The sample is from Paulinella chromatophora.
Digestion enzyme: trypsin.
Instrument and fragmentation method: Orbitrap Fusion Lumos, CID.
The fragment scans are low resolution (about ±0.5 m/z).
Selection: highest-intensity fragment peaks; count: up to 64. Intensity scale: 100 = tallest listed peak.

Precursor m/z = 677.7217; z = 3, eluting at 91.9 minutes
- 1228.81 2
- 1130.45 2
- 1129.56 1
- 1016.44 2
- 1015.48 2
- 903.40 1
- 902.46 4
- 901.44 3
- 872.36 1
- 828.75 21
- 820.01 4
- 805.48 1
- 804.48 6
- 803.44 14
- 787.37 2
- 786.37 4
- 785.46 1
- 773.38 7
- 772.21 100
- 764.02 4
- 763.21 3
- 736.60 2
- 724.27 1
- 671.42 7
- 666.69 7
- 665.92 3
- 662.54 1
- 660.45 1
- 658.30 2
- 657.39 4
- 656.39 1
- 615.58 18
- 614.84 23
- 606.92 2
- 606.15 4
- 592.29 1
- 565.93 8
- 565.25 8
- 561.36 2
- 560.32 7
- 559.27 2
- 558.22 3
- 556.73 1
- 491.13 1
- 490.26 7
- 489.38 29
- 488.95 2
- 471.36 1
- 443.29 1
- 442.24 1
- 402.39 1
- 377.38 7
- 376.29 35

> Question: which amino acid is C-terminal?
K, that is, lysine.

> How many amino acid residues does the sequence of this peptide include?
Number of residues: 15.

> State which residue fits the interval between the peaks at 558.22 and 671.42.
Subtraction gives 113.20, which matches the residue mass of leucine or isoleucine (L/I) (113.08).

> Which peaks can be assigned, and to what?
y1 376.29 | y2 489.38 | y3 560.32 | y5 803.44 | y6 902.46 | b4 558.22 | b5 671.42 | b7 901.44 | b9++ 565.25 | b10 1228.81 | b10++ 614.84 | b14++ 828.75 | y4-NH3 657.39 | y5-NH3 786.37 | b13++ or b6 772.21 | y1 M+1 377.38 | y2 M+1 490.26 | b4 M+1 559.27 | y3 M+1 561.36 | y4-NH3 M+1 658.30 | y5-NH3 M+1 787.37 | y5 M+1 804.48 | y6 M+1 903.40

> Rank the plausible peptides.
#1 (+229.16)-GLSAITENNVENALK(+229.16) [0.99]

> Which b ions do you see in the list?
b4, b5, b7, b9, b10 and b14.